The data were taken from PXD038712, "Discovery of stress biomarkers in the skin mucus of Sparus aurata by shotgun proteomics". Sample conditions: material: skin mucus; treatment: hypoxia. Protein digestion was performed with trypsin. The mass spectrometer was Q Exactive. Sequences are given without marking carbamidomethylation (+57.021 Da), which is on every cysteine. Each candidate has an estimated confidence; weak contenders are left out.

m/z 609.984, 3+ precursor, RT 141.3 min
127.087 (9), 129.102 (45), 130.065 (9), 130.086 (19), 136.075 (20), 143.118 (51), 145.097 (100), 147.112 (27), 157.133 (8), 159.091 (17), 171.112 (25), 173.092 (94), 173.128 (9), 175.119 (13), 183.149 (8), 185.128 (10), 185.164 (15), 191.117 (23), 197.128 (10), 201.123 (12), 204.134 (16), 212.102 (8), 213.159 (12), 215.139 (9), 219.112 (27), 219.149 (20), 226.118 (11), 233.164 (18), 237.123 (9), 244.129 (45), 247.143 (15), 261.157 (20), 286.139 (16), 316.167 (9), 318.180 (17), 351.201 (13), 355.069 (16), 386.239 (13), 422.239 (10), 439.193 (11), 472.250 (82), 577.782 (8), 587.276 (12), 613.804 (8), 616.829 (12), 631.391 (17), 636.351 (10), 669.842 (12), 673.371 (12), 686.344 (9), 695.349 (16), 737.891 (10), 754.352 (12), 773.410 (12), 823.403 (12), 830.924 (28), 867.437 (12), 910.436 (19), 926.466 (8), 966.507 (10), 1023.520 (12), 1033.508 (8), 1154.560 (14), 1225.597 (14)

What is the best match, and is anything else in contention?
{"TAAFVLAMLSHVDPNNK": 0.99}

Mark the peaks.
y1-H2O	129.10
y1-NH3	130.09
a2	145.10
y1	147.11
int LA-CO	157.13
b2	173.09
int LS-CO	173.13
int LA	185.13
int VL-CO	185.16
int AF-CO	191.12
int LS	201.12
int PN	212.10
int VL	213.16
int AF	219.11
int FV-CO	219.15
b3-H2O	226.12
b3	244.13
int FV	247.14
y2	261.16
int LAM	316.17
int AFV	318.18
int SHVD	439.19
y4	472.25
y10²⁺	577.78
y5	587.28
y12²⁺	669.84
y6	686.34
y7	823.40
y8	910.44
y9	1023.52
y10	1154.56
y11	1225.60

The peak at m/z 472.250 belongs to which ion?
The signal at m/z 472.250 corresponds to y4, namely the last 4 residues (PNNK), charge 1+.

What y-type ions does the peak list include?
y1, y2, y4, y5, y6, y7, y8, y9, y10, y11 and y12.

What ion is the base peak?
m/z 145.097 = a2; the first 2 residues (TA), charge 1+, minus CO.

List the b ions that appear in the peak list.
b2 and b3.